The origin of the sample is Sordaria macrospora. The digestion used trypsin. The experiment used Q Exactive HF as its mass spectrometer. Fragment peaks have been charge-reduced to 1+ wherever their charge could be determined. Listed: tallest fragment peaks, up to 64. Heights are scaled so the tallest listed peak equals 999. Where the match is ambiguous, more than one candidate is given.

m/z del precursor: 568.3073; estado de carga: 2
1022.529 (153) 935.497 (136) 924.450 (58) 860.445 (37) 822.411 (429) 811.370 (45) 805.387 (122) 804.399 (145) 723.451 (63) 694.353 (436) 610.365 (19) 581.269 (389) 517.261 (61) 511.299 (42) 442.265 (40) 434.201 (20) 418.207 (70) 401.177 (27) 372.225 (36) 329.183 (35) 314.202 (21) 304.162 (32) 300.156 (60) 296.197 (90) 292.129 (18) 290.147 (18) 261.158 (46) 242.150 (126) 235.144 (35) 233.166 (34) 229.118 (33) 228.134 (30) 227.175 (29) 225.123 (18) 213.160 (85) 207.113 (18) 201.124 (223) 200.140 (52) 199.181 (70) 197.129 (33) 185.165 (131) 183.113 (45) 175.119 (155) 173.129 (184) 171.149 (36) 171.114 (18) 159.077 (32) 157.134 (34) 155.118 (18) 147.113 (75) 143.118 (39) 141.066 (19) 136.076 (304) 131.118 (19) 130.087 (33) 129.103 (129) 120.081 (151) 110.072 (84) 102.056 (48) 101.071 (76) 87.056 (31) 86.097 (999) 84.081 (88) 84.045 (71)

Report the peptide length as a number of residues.
The peptide has 9 residues.

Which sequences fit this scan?
LSIQIYNER (secure, 99%)

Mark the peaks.
imm. E-H2O (84.045), imm. L/I (86.097), imm. N (87.056), imm. Q (101.071), imm. E (102.056), imm. Y (136.076), a2 (173.129), y1 (175.119), b2-H2O (183.113), b2 (201.124), int. IQ (242.150), b3-H2O (296.197), y2 (304.162), int. SIQ (329.183), y3-NH3 (401.177), y3 (418.207), b4 (442.265), y4 (581.269), y5 (694.353), y6-H2O (804.399), y6-NH3 (805.387), y6 (822.411), y7 (935.497), y8 (1022.529)

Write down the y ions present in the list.
y1, y2, y3, y4, y5, y6, y7 and y8.

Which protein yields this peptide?
DUF8035 domain-containing protein (SMACR_01312, A0A8S8ZXL7), residues 418 to 426.

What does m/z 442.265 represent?
It is b4 at m/z 442.265: the first 4 residues (LSIQ), charge 1+.

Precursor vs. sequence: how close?
Error -2.9 ppm vs. calculated m/z 568.3089.